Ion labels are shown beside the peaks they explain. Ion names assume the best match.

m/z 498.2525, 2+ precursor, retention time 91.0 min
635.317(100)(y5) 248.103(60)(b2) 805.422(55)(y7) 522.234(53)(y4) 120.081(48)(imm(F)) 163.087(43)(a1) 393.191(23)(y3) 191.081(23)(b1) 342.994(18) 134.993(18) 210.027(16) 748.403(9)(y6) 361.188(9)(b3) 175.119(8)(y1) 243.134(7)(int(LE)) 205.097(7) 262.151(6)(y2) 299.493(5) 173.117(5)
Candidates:
1. [Carbamyl]-FGLLEMSR - highly likely
Molecular formula: C43H70N12O13S; Precursor mass error: -0.2 ppm; Matched intensity: 86%; Cleavages seen: 7 of 7; Residues whose order the peaks leave open: none

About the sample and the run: The proteins were cleaved with trypsin. The measurements were made on Q Exactive Plus.